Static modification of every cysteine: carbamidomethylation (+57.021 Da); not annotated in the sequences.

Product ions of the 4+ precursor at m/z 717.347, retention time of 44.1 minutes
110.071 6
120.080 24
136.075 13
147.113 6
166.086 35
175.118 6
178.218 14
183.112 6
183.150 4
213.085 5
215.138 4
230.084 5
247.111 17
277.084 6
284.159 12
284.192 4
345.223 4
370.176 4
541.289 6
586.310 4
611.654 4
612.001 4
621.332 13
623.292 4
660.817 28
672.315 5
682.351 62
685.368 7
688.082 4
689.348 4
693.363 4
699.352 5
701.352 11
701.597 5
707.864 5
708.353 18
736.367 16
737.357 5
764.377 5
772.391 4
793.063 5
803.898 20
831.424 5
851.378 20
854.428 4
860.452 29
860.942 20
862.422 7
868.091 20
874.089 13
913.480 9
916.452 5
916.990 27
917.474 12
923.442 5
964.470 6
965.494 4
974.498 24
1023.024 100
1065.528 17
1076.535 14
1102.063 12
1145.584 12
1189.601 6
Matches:
1. VM(ox)ENSSGTPDILTRHFTIDDFEIGR (firm, 99%)
Modified residues: oxidation on M2
Chemical formula: C123H192N34O43S
Monoisotopic mass: 2865.3603 Da
Intensity explained: 63%
Cleavages seen: 16 of 24
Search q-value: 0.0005
Fragment assignments: imm(H) at 110.071; imm(F) at 120.080; y1 at 175.118; b2-CH4SO at 183.112; int PD at 213.085; int LT at 215.138; b2 at 247.111; int M(ox)E at 277.084; y3 at 345.223; y15 3+ at 611.654; y5 at 621.332; y17 3+ at 682.351; precursor-CH4SO 4+ at 701.352; precursor-CH4SO 4+ isotope at 701.597; y6 at 736.367; y21 3+ at 793.063; y13 2+ at 803.898; y7 at 851.378; y14 2+ at 860.452; y14 2+ isotope at 860.942; y23 3+ at 874.089; y15 2+ at 916.990; y8 at 964.470; y16-H2O 2+ at 965.494; y16 2+ at 974.498; y17 2+ at 1023.024; y9 at 1065.528; y19 2+ at 1102.063; y20 2+ at 1145.584

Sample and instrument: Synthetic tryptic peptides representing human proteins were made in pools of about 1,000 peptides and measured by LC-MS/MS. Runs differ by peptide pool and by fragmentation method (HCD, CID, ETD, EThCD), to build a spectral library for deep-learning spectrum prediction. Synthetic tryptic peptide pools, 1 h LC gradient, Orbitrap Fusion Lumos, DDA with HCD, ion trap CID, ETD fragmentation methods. Experimental condition: run type: standard; material: synthetic tryptic peptide pool. Fragmented using HCD. The peptides are synthetic standards.